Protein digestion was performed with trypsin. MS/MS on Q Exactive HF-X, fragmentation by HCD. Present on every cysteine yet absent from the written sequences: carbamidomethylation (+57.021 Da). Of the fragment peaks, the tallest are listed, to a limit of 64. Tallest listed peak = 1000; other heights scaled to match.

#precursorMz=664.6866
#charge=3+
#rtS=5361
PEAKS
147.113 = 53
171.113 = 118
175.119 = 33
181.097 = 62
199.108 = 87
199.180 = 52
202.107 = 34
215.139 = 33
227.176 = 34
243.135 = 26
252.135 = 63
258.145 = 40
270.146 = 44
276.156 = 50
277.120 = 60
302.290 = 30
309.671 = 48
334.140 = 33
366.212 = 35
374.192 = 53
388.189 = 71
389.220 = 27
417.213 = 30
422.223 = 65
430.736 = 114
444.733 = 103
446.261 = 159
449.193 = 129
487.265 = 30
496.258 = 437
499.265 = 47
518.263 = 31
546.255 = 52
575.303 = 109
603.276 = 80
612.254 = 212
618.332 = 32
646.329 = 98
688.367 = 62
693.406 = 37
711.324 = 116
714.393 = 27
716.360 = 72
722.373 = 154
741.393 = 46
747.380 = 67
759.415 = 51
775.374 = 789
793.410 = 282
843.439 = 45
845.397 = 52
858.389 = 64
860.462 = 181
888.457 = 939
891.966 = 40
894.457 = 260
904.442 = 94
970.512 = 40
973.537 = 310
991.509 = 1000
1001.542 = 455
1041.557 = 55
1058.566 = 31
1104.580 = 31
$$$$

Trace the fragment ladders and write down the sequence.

Precursor m/z = 664.6866, charge = 3+, neutral mass = 1991.038 Da.

The y ladder begins at 19.018 (water plus a proton) and is read from the C-terminus:
y1 147.113: +128.095 = K
y2 276.156: +129.043 = E
y4 446.261: +170.105 = a gap that may be A + V, or G + L/I (this step gives no order)
y5 575.303: +129.042 = E
y6 722.373: +147.070 = F
y7 793.410: +71.037 = A
y8 894.457: +101.047 = T
y9 991.509: +97.052 = P
Gap between the last y ion and the whole peptide (MH+): 1000.54 = residues left unassigned

b ions read from the N-terminal end; the starting point is a proton (1.007):
b ion 499.265: +498.258 = residues left unassigned
b ion 646.329: +147.064 = F
b ion 775.374: +129.045 = E
b ion 888.457: +113.083 = L/I
b ion 1001.542: +113.085 = L/I

So far the sequence reads <gap 498.258>FELLPTAFE<gap 170.105>EK, with masses in place of the unread parts. L is written for L/I.

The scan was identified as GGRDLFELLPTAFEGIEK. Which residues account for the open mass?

GGRDL weighs 498.255, for the gap of 498.258.
GI weighs 170.106, for the gap of 170.105.
Whole peptide: calculated 1991.036 Da, measured 1991.038.

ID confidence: 99%
Fragment annotation: 147.113: y1 | 171.113: int. GI | 181.097: int. PT-H2O | 199.108: int. PT | 199.180: int. LL-CO | 215.139: int. EL-CO | 227.176: int. LL | 243.135: int. EL | 252.135: int. PTA-H2O | 258.145: y2-H2O | 270.146: int. PTA | 276.156: y2 | 277.120: int. FE | 334.140: int. FEG | 388.189: b7^2 | 417.213: int. PTAF | 444.733: b8^2 | 446.261: y4 | 496.258: y9^2 | 499.265: b5 | 546.255: int. PTAFE | 575.303: y5 | 603.276: int. PTAFEG | 618.332: a6 | 646.329: b6 | 722.373: y6 | 747.380: a7 | 775.374: b7 | 793.410: y7 | 860.462: a8 | 888.457: b8 | 894.457: y8 | 991.509: y9 | 1001.542: b9